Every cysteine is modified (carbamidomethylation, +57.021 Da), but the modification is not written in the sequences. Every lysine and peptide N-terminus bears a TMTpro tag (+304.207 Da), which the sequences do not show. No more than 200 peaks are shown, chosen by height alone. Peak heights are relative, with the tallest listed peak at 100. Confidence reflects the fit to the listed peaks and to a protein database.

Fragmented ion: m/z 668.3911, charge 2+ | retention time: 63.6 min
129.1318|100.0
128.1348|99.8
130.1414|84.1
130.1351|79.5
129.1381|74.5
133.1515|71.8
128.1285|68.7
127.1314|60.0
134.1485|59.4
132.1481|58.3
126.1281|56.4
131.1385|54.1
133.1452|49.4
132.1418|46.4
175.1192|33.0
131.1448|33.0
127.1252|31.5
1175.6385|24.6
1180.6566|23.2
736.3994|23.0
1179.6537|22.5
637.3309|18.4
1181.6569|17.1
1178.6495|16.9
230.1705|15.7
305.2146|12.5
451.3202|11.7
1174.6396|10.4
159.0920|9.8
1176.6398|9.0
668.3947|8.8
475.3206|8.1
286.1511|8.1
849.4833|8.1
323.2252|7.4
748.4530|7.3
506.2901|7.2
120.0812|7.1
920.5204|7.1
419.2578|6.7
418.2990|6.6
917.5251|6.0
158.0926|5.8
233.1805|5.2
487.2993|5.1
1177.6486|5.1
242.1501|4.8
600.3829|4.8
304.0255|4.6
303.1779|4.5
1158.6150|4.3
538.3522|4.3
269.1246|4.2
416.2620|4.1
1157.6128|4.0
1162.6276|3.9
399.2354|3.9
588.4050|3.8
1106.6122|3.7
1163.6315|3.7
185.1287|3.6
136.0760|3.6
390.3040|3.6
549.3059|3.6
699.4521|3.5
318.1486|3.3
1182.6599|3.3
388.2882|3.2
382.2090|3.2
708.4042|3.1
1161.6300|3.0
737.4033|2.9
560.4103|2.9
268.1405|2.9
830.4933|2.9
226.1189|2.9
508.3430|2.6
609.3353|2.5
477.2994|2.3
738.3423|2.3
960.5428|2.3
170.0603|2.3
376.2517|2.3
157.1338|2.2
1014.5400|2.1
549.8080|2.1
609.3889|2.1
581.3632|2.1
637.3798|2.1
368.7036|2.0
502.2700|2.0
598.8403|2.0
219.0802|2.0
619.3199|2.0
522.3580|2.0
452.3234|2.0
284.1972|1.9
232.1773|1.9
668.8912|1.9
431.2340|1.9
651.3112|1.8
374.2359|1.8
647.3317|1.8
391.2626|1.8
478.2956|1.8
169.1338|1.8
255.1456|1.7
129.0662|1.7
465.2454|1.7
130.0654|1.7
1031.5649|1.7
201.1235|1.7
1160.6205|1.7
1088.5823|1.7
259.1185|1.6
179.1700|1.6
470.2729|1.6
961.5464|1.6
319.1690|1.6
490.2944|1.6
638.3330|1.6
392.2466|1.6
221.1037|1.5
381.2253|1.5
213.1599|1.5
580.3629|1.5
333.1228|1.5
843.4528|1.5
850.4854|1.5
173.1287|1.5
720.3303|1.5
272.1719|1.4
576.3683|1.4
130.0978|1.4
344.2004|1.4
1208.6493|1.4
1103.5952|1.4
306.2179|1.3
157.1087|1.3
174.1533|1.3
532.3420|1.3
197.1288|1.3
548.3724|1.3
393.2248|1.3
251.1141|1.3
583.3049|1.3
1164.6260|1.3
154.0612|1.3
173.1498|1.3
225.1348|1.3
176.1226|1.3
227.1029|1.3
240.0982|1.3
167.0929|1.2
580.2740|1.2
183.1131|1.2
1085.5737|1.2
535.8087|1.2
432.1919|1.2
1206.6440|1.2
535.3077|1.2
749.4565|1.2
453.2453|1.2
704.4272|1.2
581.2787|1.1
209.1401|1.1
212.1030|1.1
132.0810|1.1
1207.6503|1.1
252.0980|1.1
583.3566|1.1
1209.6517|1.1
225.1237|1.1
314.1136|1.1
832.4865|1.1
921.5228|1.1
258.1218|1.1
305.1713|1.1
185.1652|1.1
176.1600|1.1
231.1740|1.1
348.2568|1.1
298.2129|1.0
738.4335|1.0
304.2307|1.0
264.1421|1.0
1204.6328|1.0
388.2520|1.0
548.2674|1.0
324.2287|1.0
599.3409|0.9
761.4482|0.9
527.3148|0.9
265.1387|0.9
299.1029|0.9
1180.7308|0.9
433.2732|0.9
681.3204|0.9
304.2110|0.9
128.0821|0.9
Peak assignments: 126.1281 = tag reporter, 127.1252 = tag reporter, 127.1314 = tag reporter, 128.1285 = tag reporter, 128.1348 = tag reporter, 129.1318 = tag reporter, 129.1381 = tag reporter, 130.1351 = tag reporter, 130.1414 = tag reporter, 131.1385 = tag reporter, 131.1448 = tag reporter, 132.1418 = tag reporter, 132.1481 = tag reporter, 133.1452 = tag reporter, 133.1515 = tag reporter, 134.1485 = tag reporter, 157.1087 = y1-18, 158.0926 = y1-17, 175.1192 = y1, 176.1226 = y1+i, 284.1972 = internal VLA, 286.1511 = y2-17, 298.2129 = internal LAL, 303.1779 = y2, 305.2146 = cleaved tag, 306.2179 = cleaved tag+i, 318.1486 = internal SMV, 344.2004 = internal MVL, 391.2626 = a1, 399.2354 = y3-17, 416.2620 = y3, 419.2578 = b1, 431.2340 = internal SMVL, 470.2729 = y4-17, 478.2956 = a2, 487.2993 = y4, 506.2901 = b2, 583.3566 = y5-17, 600.3829 = y5, 609.3353 = a3, 619.3199 = b3-18, 637.3309 = b3, 638.3330 = b3+i, 668.3947 = precursor(2+), 668.8912 = precursor(2+)+i, 699.4521 = y6, 708.4042 = a4, 736.3994 = b4, 737.4033 = b4+i, 830.4933 = y7, 849.4833 = b5, 850.4854 = b5+i, 917.5251 = y8, 920.5204 = b6, 921.5228 = b6+i
Assignment: NSMVLALQR
Reliability: confident, 99%
Modifications: only the fixed ones; Calculated monoisotopic mass: 1334.7665 Da; Bond coverage: 8 of 8; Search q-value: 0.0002; Protein's organism: Rattus norvegicus; Observed mass: 1334.768 Da; Order taken from the database: none

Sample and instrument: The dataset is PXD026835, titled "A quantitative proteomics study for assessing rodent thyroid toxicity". Taxon: Rattus norvegicus. Male Wistar rats were fed the direct thyroid toxicant propylthiouracil or the indirect toxicant phenytoin at two doses for 2 or 4 weeks, or 4 weeks plus 2 weeks recovery, with vehicle-diet controls, to study thyroid toxicity by multi-omics. Liver and thyroid proteomes were measured in TMTpro 16-plex mixes, each combining treatment groups, controls and a pooled reference. The runs here are the two fractions of one liver TMT mix. Sample conditions: strain: Wistar (RjHan:WI), male; material: liver; fraction: 1. The sample was digested using trypsin. Fragmentation: HCD; instrument: Q Exactive HF.